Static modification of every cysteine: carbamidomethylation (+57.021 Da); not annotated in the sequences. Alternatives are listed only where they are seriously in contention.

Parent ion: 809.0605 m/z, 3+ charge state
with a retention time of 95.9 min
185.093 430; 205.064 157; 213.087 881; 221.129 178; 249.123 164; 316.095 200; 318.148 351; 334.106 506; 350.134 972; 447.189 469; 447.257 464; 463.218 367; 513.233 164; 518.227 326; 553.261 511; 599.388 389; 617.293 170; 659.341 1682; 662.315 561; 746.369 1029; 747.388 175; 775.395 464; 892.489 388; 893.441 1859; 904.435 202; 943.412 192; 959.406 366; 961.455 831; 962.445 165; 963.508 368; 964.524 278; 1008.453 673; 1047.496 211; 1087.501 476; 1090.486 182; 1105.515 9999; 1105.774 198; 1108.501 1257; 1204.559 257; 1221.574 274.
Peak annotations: 447.257 (y4+); 659.341 (y6+ +PD); 746.369 (y7+ +S); 893.441 (y8+ +F); 1008.453 (y9+ +D); 1105.515 (y10+ +P); 553.261 (y10++); 350.134 (b3+ +ADY); 463.218 (b4+ +L); 662.315 (b6+ +QA); 775.395 (b7+ +L); 904.435 (b8+ +E); 961.455 (b9+ +G); 1108.501 (b10+ +M[Oxidation]); 1221.574 (b11+ +I); 1087.501 (y10-H2O+); 1090.486 (b10-H2O+); 1204.559 (b11-NH3+); 185.093 (internal SP); 205.064 (internal GM[Oxidation]); 213.087 (internal PD); 316.095 (internal EGM[Oxidation]-H2O); 318.148 (internal GM[Oxidation]I); 334.106 (internal EGM[Oxidation]); 447.189 (internal LEGM[Oxidation]); 513.233 (internal PDSNV)
Best candidate: ADYLQALEGM[Oxidation]IVPDFSPDSNVK
Estimated probability: 99%
Could also be: -
Calculated monoisotopic mass: 2424.1519 Da
Precursor error: +3.2 ppm
Matched intensity: 88%
Cleavages seen: 14 of 21
Observed mass: 2424.160 Da

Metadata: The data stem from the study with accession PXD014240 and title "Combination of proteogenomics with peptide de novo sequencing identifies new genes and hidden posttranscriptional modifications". Derived from Sordaria macrospora. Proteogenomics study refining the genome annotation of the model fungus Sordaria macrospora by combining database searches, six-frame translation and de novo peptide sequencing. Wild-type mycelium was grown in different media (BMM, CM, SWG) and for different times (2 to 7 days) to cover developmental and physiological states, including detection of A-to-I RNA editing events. Recorded for this sample: strain: R19027 (wild type); genotype: wild type; genome: PRJNA391581; material: mycelium; time: 7 days; medium: BMM liquid medium; method: trypsin digestion, pH 8. Proteins were cut into peptides with trypsin.